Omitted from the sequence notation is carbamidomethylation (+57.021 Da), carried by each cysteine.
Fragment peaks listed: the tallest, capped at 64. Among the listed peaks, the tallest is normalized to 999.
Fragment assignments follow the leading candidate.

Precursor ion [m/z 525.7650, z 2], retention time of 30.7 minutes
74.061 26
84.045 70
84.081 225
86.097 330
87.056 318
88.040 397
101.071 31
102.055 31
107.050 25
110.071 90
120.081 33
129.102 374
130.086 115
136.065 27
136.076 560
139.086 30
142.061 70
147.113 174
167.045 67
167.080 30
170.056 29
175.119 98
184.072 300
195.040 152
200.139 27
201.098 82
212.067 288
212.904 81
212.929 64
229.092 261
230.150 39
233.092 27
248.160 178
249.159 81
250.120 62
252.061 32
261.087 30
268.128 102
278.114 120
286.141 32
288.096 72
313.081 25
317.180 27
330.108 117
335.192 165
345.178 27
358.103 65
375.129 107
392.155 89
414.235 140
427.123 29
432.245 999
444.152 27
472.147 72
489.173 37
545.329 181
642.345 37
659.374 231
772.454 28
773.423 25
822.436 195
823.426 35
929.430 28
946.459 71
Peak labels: 432.245: y4, 136.076: imm(Y), 129.102: y1-H2O, 86.097: imm(L/I), 87.056: a1, 212.067: b2-NH3, 229.092: b2, 659.374: y6, 84.081: imm(K-NH3), 822.436: y7, 545.329: y5, 248.160: y2, 147.113: y1, 335.192: y3, 414.235: y4-H2O, 278.114: internal-NY, 130.086: y1-NH3, 375.129: b3-NH3, 268.128: internal-PST-H2O, 392.155: b3, 201.098: a2, 250.120: internal-NY-CO, 230.150: y2-H2O, 642.345: y6-NH3, 489.173: b4-NH3, 286.141: internal-PST, 317.180: y3-H2O, 74.061: imm(T)
Suggested sequence: NNYNLPSTK
Est. probability: 99%
Alternatives: nothing close
Mods: none | Monoisotopic mass: 1049.5142 Da | Precursor mass error: +1.2 ppm | Matched intensity: 69% | Precursor neutral mass: 1049.515 Da | Stretches of unproven order: none

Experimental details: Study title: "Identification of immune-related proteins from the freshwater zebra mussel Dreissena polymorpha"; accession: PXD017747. Sample origin: Dreissena polymorpha. Digested with trypsin. Note that the instrument was Q Exactive HF.